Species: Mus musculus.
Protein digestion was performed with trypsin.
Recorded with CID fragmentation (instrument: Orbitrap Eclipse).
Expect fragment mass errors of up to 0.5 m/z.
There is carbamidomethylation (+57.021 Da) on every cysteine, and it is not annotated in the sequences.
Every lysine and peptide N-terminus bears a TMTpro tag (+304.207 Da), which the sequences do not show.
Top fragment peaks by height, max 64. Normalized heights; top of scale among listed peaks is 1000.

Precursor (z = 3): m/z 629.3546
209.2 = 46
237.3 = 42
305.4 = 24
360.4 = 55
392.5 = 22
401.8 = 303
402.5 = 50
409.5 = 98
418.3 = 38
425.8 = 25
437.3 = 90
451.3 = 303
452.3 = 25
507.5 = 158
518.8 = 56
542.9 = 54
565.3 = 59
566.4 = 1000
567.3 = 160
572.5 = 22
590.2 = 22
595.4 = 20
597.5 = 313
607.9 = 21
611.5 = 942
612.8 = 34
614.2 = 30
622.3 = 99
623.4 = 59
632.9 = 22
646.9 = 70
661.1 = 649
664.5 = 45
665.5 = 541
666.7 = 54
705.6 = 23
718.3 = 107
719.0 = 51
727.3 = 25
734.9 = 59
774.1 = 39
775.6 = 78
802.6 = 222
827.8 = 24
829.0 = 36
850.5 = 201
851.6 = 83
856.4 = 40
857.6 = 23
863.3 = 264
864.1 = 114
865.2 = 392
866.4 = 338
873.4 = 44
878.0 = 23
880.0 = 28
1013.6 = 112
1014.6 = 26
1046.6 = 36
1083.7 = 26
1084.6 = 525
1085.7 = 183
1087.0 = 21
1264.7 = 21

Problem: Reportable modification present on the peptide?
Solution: No, nothing to report.

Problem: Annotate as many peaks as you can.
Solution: y4^2+ = 401.8; b1 = 418.3; b5^2+ = 425.8; y5^2+ = 437.3; y1 = 451.3; y1 13C = 452.3; b6^2+ = 507.5; y6^2+ = 518.8; b7^2+ = 542.9; y2 = 566.4; y2 13C = 567.3; b8^2+ = 611.5; b3 = 622.3; y8^2+ = 632.9; b9^2+ = 661.1; y3 = 665.5; y3 13C = 666.7; b10^2+ = 718.3; y10^2+ = 734.9; y4 = 802.6; b5 = 850.5; b5 13C = 851.6; y5 = 873.4; b6 = 1013.6; b6 13C = 1014.6; b7 = 1084.6; b7 13C = 1085.7; y8 = 1264.7

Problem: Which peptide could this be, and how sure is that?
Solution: LGFPMYAHVDK
Probability correct: 0.99
Not ruled out: nothing close

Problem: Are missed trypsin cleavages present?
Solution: None were missed.

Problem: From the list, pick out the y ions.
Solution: y1, y2, y3, y4, y5, y6, y8 and y10.

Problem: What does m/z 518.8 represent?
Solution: Peak m/z 518.8 -> y6^2+: the last 6 residues (YAHVDK), charge 2+.

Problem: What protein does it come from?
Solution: Glycine N-acyltransferase-like protein Keg1 (Keg1, Q9DCY0), residues 256 to 266.